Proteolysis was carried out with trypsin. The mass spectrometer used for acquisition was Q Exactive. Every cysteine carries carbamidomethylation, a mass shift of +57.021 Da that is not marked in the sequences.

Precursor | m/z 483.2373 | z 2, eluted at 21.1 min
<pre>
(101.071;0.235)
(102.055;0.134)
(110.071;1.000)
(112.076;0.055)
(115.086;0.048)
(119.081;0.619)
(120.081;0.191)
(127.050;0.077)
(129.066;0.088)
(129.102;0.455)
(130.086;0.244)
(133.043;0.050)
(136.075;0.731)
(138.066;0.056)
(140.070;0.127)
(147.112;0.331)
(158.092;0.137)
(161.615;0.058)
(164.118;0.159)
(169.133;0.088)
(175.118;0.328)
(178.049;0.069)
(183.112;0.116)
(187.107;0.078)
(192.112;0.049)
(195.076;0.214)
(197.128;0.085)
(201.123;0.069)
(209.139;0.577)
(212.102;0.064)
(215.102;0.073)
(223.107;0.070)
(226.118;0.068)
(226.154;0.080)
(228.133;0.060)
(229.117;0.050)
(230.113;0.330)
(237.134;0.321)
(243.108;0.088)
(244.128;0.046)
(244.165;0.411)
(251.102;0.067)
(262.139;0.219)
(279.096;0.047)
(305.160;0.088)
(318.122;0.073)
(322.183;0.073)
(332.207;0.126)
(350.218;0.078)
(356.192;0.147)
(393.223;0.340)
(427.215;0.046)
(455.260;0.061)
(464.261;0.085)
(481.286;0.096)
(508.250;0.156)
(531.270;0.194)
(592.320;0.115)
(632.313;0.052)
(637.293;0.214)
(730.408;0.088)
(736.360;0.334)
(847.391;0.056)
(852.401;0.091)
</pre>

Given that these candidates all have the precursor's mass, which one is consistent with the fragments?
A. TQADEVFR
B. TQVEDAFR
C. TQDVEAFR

Final answer: B, TQVEDAFR. The number of matched b and y ions is 4 for A, 7 for B and 5 for C.

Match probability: 99%
Fragment ions:
m/z 175.118: y1
m/z 322.183: y2
m/z 393.223: y3
m/z 508.250: y4
m/z 637.293: y5
m/z 736.360: y6
m/z 230.113: b2
m/z 158.092: y1-NH3
m/z 305.160: y2-NH3
m/z 847.391: y7-NH3
m/z 212.102: b2-H2O
m/z 101.071: immonium Q
m/z 102.055: immonium E
m/z 120.081: immonium F
Likely co-fragmented peptide: HVLNQIDK/2 at m/z 483.77, with y1 147.112, b2 237.134, y2 262.139, b3 350.218, b4 464.261, b5 592.320, y6 730.408